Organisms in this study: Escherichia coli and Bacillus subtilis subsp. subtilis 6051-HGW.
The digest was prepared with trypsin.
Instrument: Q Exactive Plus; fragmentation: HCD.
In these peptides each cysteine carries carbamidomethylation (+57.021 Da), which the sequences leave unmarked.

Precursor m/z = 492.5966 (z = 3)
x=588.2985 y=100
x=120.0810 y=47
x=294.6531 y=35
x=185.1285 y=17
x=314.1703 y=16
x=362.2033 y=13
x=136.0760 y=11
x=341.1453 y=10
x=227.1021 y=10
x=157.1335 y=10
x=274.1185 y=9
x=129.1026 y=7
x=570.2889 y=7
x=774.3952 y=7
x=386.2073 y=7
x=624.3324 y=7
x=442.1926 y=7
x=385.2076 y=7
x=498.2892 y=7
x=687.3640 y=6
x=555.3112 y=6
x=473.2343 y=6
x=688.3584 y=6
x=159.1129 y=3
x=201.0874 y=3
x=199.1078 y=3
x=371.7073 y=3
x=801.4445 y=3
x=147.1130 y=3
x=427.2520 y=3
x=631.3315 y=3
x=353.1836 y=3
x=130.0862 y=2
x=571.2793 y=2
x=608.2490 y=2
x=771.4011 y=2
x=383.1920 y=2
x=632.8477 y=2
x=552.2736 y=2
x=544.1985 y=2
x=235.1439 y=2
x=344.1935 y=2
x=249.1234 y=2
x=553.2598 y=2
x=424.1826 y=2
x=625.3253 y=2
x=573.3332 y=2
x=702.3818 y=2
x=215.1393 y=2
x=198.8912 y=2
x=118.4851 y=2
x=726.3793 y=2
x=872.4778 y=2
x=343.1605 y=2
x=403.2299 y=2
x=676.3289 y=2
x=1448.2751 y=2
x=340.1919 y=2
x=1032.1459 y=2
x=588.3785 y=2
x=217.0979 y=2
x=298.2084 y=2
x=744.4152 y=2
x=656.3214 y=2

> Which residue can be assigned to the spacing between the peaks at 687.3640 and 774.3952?
With a residue mass of 87.0320, serine (S) matches the gap of 87.0312.

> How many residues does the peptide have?
Peptide length = 14 residues.

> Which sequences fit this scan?
IAELAGFSVPENTK (very high, 99%)

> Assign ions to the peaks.
147.1130 y1; 362.2033 y3; 588.2985 y5; 294.6531 y5^2; 687.3640 y6; 774.3952 y7; 185.1285 b2; 314.1703 b3; 427.2520 b4; 498.2892 b5; 555.3112 b6; 702.3818 b7; 129.1026 y1-18; 130.0862 y1-17; 344.1935 y3-18; 473.2343 y4-18; 570.2889 y5-18; 571.2793 y5-17; 771.4011 b8-18; 157.1335 a2; 199.1078 PE-28 internal; 201.0874 AE internal; 227.1021 PE internal; 341.1453 PEN internal; 385.2076 AELA internal; 442.1926 PENT internal; 120.0810 F immonium

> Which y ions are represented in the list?
y1, y3, y5, y6 and y7.

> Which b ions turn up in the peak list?
b2, b3, b4, b5, b6 and b7.